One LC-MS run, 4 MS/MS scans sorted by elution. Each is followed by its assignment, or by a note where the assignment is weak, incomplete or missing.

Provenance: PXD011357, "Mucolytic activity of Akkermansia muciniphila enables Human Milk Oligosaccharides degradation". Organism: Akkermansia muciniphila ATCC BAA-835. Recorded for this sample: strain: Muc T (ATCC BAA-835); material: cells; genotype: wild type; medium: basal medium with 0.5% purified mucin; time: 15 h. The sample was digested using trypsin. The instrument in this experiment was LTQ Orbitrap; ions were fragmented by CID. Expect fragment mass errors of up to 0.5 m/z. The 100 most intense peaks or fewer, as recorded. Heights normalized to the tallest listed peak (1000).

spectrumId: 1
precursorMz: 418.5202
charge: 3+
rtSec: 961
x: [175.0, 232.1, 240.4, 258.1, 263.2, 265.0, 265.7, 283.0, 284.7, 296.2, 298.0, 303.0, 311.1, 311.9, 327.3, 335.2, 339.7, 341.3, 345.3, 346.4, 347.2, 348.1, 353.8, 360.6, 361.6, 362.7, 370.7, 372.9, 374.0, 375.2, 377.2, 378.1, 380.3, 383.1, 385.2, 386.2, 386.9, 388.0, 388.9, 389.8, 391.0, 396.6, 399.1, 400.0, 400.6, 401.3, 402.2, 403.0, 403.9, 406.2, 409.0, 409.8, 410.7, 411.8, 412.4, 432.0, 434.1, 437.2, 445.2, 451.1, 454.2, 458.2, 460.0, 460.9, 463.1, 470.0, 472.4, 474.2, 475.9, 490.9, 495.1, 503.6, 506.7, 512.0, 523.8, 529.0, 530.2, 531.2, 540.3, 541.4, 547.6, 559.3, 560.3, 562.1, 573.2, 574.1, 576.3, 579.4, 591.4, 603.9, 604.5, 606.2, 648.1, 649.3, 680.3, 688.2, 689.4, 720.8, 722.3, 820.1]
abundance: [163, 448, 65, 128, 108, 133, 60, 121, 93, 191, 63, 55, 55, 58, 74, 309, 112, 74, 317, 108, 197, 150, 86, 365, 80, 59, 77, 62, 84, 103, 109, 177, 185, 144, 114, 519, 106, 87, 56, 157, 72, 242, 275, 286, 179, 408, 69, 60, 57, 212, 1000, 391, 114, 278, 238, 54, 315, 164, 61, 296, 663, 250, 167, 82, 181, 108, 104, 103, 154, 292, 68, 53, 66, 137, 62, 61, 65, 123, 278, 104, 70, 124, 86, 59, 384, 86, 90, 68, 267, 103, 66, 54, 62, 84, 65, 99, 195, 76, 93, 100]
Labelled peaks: 175.0 y1, 335.2 y2, 434.1 y3, 680.3 y5, 445.2 b4, 689.4 b6, 345.3 b6++, 540.3 b9++, 296.2 b3-H2O
ID: KGQMEDMVC[Carbamidomethyl]R
How sure: probable
Other candidates: none found
Bond coverage: 6 of 9; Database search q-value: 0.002; Order taken from the database: K1-M4

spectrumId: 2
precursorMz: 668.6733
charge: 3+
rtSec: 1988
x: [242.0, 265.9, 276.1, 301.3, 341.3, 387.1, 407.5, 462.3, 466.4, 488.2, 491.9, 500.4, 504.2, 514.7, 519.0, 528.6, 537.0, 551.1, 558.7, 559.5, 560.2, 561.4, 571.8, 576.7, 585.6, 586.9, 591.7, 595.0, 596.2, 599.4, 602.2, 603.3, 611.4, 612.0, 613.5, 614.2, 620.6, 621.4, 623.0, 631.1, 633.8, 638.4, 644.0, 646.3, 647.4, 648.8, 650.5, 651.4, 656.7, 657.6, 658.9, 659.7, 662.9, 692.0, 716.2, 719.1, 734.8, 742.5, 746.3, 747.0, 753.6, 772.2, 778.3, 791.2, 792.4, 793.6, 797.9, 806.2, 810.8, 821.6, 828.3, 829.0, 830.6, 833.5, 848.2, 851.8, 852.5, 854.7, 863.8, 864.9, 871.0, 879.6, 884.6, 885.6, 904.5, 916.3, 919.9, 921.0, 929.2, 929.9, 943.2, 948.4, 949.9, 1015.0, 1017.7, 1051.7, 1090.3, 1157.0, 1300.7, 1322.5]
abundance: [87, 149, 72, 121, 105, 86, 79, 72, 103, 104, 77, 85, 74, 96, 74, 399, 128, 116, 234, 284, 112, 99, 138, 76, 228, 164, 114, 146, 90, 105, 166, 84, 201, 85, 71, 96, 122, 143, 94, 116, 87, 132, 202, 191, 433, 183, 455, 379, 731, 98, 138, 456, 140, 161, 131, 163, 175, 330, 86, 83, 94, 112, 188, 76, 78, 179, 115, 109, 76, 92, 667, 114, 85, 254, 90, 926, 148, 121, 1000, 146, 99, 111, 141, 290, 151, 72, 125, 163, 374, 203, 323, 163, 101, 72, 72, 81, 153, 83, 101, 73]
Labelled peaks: 462.3 y4, 647.4 y6, 746.3 y7, 948.4 y9, 644.0 b6, 943.2 b9, 528.6 b10++, 828.3 b16++, 863.8 b17++, 929.2 b18++
ID: AANC[Carbamidomethyl]LNNANITTVGQLAMK
How sure: probable
Other candidates: none found
Bond coverage: 9 of 18; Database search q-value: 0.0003; Order taken from the database: A1-N6, N7-N9, G14-Q15

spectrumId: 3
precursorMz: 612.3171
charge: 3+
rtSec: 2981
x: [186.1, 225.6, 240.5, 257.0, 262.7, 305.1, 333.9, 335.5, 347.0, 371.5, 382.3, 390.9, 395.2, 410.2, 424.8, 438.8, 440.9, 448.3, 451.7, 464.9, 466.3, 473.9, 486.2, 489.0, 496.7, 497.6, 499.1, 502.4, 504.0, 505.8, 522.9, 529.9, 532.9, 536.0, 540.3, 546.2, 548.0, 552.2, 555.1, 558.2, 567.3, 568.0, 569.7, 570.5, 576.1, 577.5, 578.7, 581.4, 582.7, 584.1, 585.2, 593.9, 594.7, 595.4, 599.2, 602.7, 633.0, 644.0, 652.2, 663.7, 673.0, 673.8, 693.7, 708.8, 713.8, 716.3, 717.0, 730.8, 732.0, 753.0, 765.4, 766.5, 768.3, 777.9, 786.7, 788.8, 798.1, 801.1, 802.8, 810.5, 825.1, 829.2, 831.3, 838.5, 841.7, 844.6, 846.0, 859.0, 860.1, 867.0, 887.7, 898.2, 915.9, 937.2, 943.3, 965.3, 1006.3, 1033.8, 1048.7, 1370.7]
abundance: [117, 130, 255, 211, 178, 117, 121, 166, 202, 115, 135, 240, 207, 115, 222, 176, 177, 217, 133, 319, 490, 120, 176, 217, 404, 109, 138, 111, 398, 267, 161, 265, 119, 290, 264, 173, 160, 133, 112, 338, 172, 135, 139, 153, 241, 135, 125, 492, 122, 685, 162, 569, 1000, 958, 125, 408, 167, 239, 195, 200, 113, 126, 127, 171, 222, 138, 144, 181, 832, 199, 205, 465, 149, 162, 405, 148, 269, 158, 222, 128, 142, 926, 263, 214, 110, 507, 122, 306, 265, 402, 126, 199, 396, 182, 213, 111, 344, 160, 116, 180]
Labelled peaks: 558.2 y4, 859.0 y7, 1006.3 y8, 504.0 y8++, 595.4 y10++, 786.7 y14++, 716.3 b7, 829.2 b8, 581.4 b11++, 732.0 b13++, 844.6 b15++, 257.0 y2-H2O
ID: VYATLPAIFGEDWPQK
How sure: confident
Other candidates: none found
Bond coverage: 9 of 15; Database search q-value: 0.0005; Order taken from the database: V1-Y2, A3-P6, G10-E11, P14-Q15

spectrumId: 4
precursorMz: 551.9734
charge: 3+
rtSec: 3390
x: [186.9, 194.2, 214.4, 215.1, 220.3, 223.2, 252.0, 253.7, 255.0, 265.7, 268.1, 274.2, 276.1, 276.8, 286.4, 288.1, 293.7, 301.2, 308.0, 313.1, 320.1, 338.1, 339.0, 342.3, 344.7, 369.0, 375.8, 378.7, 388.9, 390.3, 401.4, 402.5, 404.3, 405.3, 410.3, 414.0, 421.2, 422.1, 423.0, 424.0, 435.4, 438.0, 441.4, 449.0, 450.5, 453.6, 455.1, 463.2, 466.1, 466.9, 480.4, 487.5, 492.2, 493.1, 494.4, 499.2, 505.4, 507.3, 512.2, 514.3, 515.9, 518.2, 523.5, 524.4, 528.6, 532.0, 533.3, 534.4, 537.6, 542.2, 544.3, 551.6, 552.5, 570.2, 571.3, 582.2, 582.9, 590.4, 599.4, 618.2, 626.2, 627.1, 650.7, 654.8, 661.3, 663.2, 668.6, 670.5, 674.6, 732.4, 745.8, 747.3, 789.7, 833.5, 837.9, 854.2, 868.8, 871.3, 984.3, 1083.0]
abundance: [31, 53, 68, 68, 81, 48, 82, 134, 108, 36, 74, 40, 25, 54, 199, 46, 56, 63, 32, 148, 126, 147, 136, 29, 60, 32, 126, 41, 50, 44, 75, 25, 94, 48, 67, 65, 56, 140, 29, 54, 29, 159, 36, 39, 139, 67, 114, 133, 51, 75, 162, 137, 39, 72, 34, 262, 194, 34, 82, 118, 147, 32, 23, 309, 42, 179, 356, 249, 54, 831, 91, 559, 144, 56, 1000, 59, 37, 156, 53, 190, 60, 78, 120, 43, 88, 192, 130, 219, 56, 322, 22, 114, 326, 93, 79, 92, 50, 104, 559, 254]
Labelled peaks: 288.1 y2, 571.3 y5, 286.4 y5++, 670.5 y6, 663.2 y12++, 215.1 b2, 871.3 b8, 542.2 y10++ or b10++
ID: TLDELIADIVPADIR
How sure: likely
Other candidates: none found